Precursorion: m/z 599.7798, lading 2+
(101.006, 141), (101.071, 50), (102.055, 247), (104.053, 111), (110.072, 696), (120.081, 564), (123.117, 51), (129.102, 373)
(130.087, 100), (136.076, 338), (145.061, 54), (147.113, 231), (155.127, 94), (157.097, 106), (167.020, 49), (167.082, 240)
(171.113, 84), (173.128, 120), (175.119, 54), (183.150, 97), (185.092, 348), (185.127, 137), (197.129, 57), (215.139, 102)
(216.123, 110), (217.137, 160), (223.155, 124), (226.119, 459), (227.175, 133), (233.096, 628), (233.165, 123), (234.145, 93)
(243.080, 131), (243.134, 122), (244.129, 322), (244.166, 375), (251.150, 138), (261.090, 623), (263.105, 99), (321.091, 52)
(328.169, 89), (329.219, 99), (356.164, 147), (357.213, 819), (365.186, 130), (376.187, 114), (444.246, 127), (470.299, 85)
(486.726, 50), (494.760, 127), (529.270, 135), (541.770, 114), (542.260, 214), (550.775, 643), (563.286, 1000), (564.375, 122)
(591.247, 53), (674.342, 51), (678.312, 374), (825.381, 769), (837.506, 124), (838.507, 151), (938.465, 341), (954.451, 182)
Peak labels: 147.113 [y1], 234.145 [y2], 365.186 [y3], 563.286 [y5], 678.312 [y6], 825.381 [y7], 938.465 [y8], 261.090 [b2], 129.102 [y1-H2O], 130.087 [y1-NH3], 243.080 [b2-H2O], 356.164 [b3-H2O], 102.055 [a1], 233.096 [a2], 376.187 [int(IFD)], 104.053 [immonium M], 120.081 [immonium F]
Ranking:
#1 EMIFDPTMSK	99%
Error: +3.4 ppm
Matched intensity: 42%
Bond coverage: 7 of 9
Measured neutral mass: 1197.545 Da

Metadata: Source species: Homo sapiens. Method used for fragmentation: HCD.